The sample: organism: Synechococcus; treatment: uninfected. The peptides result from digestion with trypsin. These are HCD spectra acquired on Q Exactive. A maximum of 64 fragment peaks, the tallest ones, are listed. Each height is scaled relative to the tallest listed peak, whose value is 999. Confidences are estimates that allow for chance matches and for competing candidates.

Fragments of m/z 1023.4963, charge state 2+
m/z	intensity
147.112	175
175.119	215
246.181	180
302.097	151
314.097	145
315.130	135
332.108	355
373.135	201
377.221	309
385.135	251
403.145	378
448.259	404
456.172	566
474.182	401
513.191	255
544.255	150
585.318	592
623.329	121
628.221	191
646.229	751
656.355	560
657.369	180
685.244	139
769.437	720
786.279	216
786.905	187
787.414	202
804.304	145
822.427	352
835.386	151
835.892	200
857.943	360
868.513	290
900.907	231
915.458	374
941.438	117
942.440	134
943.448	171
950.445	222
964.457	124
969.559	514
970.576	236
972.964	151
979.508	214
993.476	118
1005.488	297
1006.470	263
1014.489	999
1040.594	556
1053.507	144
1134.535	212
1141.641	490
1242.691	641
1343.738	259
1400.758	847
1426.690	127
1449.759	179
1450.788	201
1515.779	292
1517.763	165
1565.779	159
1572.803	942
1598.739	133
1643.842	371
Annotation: y1 +K (147.112), y2 +V (246.181), y3 +M (377.221), y4 +A (448.259), y5 +H (585.318), y6 +A (656.355), y7 +L (769.437), y8 +V (868.513), y9 +T (969.559), y10 +A (1040.594), y11 +T (1141.641), y12 +T (1242.691), y13 +T (1343.738), y14 +G (1400.758), y15 +D (1515.779), y16 +G (1572.803), y16^2 (786.905), y17 +A (1643.842), y17^2 (822.427), y18^2 +A (857.943), y19^2 +D (915.458), y20^2 +N[Deamidated] (972.964), b3 +TN[Deamidated]D (332.108), b4 +A (403.145), b5 +A (474.182), b7 +GD (646.229), b9 +GT (804.304), b17 (1598.739), b18^2 +A (835.386), b19^2 +M (900.907), b20^2 +V (950.445), y20-17^2 (964.457), b3-18 (314.097), b4-18 (385.135), b5-18 (456.172), b6-18 (513.191), b7-18 (628.221), b8-18 (685.244), b20-18^2 (941.438), parent-18^2 (1014.489), int(N[Deamidated]DA) (302.097), int(DAAG) (315.130), int(N[Deamidated]DAA) (373.135), b18^2 isotope (835.892)
Proposed peptide: TN[Deamidated]DAAGDGTTTATVLAHAMVK
Match confidence: 99%
Modifications: deamidation on N2
Elemental formula: C84H140N24O33S
Calculated monoisotopic mass: 2044.9735 Da
Precursor error: +2.2 ppm
Neutral mass: 2044.978 Da